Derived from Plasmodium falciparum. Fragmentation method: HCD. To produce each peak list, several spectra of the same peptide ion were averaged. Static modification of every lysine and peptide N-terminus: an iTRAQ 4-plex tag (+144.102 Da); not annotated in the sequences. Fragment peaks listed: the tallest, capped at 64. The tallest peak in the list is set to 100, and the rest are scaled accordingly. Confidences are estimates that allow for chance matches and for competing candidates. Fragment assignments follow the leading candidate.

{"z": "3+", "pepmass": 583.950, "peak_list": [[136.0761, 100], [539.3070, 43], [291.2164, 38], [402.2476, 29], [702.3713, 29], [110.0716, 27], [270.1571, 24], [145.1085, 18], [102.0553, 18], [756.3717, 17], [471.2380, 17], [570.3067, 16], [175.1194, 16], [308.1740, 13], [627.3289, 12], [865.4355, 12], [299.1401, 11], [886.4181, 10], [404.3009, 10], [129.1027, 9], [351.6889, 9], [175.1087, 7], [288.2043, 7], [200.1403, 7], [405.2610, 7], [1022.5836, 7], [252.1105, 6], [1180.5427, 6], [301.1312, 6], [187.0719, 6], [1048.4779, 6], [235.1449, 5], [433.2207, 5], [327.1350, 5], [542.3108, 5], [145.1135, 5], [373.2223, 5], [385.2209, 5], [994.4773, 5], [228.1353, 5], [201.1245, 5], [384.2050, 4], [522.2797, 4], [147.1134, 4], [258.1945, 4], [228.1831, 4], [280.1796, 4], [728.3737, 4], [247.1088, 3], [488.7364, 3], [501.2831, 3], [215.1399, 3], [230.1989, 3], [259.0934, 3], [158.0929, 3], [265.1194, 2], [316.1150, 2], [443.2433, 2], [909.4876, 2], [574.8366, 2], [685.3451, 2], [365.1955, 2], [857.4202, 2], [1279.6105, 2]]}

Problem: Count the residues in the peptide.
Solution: Its length is 12 residues.

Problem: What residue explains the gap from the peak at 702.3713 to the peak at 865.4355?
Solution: Spacing 163.0642 -> tyrosine (Y), residue mass 163.0633.

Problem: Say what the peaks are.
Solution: 175.12: y1+, 288.20: y2+, 402.25: y3+, 539.31: y4+, 270.16: y4++, 702.37: y5+, 351.69: y5++, 865.44: y6+, 433.22: y6++, 994.48: y7+, 1180.54: y9+, 1279.61: y10+, 308.17: b1+, 471.24: b2+, 570.31: b3+, 627.33: b4+, 756.37: b5+, 1048.48: b7+, 158.09: y1-NH3+, 385.22: y3-NH3+, 522.28: y4-NH3+, 685.35: y5-NH3+, 488.74: y7-H2O++, 280.18: a1+, 443.24: a2+, 542.31: a3+, 728.37: a5+, 187.07: int. GE, 200.14: int. NL-CO, 228.14: int. NL, 252.11: int. HN, 259.09: int. EE, 299.14: int. YY-CO, 301.13: int. YH, 316.12: int. GEE, 327.14: int. YY, 365.20: int. HNL, 102.06: imm(E), 110.07: imm(H), 136.08: imm(Y), 145.11: whole tag

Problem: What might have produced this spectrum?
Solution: YYVGEEYYHNLR
Confidence: 0.99

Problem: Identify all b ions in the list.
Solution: b1, b2, b3, b4, b5 and b7.

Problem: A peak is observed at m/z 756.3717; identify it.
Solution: mz=756.3717; ion=b5+; description=the first 5 residues (YYVGE), charge 1+

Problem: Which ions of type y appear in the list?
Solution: y1, y2, y3, y4, y5, y6, y7, y9 and y10.